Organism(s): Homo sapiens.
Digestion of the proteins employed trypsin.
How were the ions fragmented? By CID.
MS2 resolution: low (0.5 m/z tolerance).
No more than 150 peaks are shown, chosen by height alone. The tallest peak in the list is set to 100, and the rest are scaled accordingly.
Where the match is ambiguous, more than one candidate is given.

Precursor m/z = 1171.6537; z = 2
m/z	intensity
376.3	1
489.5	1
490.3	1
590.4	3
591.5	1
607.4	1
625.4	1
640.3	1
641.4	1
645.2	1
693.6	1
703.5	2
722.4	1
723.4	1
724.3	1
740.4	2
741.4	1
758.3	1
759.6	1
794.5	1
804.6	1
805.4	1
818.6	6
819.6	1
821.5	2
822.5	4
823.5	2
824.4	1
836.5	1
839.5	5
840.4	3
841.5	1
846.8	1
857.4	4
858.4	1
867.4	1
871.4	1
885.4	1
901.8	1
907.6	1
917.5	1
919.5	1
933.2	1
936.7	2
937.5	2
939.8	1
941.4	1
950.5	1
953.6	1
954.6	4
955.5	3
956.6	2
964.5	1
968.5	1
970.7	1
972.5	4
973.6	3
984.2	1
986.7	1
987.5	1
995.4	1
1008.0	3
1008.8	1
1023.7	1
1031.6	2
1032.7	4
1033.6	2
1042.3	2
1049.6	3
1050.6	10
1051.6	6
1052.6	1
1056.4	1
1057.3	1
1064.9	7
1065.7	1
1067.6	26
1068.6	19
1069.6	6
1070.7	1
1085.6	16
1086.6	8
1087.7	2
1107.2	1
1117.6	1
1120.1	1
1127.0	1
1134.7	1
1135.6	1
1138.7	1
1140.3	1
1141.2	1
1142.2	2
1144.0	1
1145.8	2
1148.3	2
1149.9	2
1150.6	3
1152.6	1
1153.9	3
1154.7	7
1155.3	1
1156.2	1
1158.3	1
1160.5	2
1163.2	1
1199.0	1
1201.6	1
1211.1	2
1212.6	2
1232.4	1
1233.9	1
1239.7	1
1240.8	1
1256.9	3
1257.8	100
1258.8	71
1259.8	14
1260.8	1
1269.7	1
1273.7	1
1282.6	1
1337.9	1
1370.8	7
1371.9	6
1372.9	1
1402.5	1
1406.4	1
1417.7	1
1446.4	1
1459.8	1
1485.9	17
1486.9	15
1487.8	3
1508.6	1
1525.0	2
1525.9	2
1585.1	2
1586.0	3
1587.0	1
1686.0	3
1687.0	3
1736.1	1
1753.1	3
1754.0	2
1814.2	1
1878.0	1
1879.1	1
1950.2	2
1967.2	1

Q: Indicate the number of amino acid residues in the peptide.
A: Length: 19 residues.

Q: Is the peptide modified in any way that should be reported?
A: Yes, a TMT 6/10/11-plex tag on K19.

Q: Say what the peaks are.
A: y3 = 590.4, y3 isotope = 591.5, y4 = 703.5, b7-H2O = 740.4, y5 = 818.6, y5 isotope = 819.6, b8-H2O = 839.5, b8 = 857.4, b8 isotope = 858.4, b9-H2O = 954.6, b9 = 972.5, y16++ = 1008.0, y7 = 1031.6, y17++ = 1064.9, b10-H2O = 1067.6, b10 = 1085.6, b10 isotope = 1086.6, a11 = 1154.7, y9 = 1257.8, y9 isotope = 1258.8, y10 = 1370.8, y10 isotope = 1371.9, y11 = 1485.9, y11 isotope = 1486.9, y13 = 1686.0, y13 isotope = 1687.0, b16 = 1753.1, b16 isotope = 1754.0

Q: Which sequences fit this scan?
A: TILSNQTVDIPENVDITLK[TMT6plex]
Confidence: secure